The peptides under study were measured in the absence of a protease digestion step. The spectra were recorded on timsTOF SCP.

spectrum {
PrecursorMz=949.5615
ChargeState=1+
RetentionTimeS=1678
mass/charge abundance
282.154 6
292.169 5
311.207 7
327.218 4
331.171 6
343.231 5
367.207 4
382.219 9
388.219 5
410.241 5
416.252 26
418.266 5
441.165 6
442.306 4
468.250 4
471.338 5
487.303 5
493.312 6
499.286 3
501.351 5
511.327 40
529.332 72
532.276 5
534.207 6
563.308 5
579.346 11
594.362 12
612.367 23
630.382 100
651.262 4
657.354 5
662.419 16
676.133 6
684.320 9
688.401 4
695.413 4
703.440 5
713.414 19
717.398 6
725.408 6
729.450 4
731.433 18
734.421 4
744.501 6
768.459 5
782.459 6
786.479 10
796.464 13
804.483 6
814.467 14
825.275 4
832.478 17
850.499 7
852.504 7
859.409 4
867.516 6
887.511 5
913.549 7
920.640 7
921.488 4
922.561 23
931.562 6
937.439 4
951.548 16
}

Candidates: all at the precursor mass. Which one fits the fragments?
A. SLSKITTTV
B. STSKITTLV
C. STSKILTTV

A
Number of matched b and y ions: 6 for A, 1 for B and 3 for C.

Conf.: 99%
Peak assignments: 662.419 [y6] | 416.252 [b4] | 529.332 [b5] | 630.382 [b6] | 731.433 [b7] | 832.478 [b8] | 511.327 [b5-H2O] | 612.367 [b6-H2O] | 713.414 [b7-H2O] | 814.467 [b8-H2O] | 703.440 [a7] | 804.483 [a8] | 931.562 [parent-H2O] | 343.231 [int. KIT] | 442.306 [int. LSKI]